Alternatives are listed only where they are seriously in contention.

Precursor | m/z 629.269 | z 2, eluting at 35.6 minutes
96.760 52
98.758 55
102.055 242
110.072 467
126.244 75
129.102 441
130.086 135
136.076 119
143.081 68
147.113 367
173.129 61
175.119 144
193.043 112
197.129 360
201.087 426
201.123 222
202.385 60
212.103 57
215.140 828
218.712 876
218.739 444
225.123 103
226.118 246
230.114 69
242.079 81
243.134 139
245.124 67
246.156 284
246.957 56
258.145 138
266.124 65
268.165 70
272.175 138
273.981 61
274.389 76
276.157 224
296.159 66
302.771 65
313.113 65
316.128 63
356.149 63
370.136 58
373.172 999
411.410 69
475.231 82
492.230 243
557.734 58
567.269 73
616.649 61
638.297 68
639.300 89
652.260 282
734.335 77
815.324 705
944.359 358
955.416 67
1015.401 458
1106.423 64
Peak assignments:
* 147.113 = y1
* 276.157 = y2
* 492.230 = y4
* 652.260 = y5
* 815.324 = y6
* 944.359 = y7
* 1015.401 = y8
* 243.134 = b2
* 129.102 = y1-H2O
* 130.086 = y1-NH3
* 258.145 = y2-H2O
* 373.172 = y3-H2O
* 225.123 = b2-H2O
* 296.159 = b3-H2O
* 102.055 = a1
* 215.140 = a2
* 201.087 = AE internal
* 136.076 = immonium Y
Candidate: ELAEYC[+57.0215]TDEK [confident]
PTMs: carbamidomethylation on C6
Share of listed intensity explained: 54%
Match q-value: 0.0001
Measured neutral mass: 1256.523 Da

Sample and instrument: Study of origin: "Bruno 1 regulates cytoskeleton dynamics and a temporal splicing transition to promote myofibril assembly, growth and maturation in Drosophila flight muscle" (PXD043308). The sample was taken from Drosophila melanogaster. Sample conditions: material: flight muscle. The digest was prepared with trypsin. Instrument: Q Exactive HF; fragmentation: HCD.